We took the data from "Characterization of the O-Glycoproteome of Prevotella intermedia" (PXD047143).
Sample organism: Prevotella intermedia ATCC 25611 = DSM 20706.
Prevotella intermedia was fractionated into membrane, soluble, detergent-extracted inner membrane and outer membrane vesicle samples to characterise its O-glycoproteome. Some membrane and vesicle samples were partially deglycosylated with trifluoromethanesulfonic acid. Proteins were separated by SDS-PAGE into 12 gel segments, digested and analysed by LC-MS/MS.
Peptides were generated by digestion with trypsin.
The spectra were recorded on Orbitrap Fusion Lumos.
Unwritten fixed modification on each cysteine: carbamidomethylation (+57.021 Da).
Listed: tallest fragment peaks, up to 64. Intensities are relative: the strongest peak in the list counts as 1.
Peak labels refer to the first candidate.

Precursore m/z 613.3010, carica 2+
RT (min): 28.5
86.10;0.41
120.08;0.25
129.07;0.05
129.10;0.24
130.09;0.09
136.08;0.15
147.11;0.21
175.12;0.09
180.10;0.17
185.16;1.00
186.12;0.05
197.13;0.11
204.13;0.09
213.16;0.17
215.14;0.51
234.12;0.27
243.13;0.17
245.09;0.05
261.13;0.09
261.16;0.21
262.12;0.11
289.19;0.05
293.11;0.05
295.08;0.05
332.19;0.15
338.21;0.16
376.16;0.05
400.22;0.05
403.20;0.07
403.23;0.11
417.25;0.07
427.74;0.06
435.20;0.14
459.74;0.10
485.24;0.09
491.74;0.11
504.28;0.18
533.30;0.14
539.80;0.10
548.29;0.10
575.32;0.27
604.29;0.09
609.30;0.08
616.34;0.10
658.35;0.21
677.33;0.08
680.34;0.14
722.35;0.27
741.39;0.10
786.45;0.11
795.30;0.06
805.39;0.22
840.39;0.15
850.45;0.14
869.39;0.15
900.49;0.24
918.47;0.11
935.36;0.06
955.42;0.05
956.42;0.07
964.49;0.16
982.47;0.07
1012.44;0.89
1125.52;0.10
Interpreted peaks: 147.11 y1 +K, 289.19 y3 +AA, 417.25 y4 +Q, 548.29 y5 +M, 840.39 y7 +YE, 955.42 y8 +D, 1012.44 y9 +G, 1125.52 y10 +I, 213.16 b2 +VI, 129.10 y1-H2O, 130.09 y1-NH3, 400.22 y4-NH3, 185.16 a2, 604.29 prec-NH3^2+, 86.10 immonium L/I, 136.08 immonium Y, 956.42 y8 13C
What it could be:
#1 VIGDYEMQAAK at M+1 (90%)
Modifications: none
Elemental formula: C53H85N13O18S
Share of listed intensity explained: 38%
Neutral mass: 1224.587 Da (M+1 peak)
Likely co-fragmented peptide: NFNGLM[Oxidation]SATVR (2+), giving 175.12 y1, 262.12 b2, 376.16 b3, 533.30 y5, 680.34 y6, 850.45 y8, 964.49 y9